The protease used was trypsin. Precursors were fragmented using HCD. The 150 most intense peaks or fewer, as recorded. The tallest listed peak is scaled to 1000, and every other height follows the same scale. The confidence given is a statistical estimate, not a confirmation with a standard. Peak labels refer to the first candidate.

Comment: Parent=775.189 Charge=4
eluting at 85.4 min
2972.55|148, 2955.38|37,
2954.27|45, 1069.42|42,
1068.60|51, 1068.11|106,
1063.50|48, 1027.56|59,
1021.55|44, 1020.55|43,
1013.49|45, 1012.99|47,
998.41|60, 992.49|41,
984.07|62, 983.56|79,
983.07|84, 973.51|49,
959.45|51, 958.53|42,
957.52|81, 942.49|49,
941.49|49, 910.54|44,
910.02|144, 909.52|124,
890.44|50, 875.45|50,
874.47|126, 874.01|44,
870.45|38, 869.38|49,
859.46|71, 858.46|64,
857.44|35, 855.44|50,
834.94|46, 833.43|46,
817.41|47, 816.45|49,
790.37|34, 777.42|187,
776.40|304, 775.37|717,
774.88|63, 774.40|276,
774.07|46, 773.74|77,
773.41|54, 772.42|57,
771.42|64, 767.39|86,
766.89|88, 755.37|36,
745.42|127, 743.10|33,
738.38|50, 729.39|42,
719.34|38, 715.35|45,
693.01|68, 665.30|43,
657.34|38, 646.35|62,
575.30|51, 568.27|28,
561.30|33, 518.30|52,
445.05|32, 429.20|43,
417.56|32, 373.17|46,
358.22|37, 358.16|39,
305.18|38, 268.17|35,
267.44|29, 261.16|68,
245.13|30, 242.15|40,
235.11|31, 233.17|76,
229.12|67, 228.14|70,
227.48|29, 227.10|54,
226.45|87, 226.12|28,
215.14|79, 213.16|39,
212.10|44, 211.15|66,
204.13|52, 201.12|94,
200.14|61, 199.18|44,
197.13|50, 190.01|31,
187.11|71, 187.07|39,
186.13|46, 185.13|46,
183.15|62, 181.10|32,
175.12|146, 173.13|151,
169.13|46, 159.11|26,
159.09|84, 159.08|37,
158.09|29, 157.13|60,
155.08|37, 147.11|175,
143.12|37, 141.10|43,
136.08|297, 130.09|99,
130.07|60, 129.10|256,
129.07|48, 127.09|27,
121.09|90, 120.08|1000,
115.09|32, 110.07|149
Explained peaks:
110.07,H immonium
120.08,F immonium
121.09,F immonium+i
129.10,y1-H2O
130.09,y1-NH3
147.11,y1
155.08,b2-H2O
186.13,y2-H2O
187.11,y2-NH3
204.13,y2
268.17,b3-H2O
305.18,y3
518.30,y6
646.35,y7
745.42,y8
816.45,y9
874.01,b16²⁺
874.47,y18-H2O²⁺
909.52,b17²⁺
910.02,b17²⁺+i
983.07,b18²⁺
1020.55,y11
1021.55,y11+i
1068.11,b20²⁺
1068.60,b20²⁺+i
Candidate: ATLQLAEIKHARLAMVAFLGFAVQAAATGK, probability 90%
PTMs: none | Formula: C141H233N39O37S | Intensity explained: 31% | Bond coverage: 12 of 29 | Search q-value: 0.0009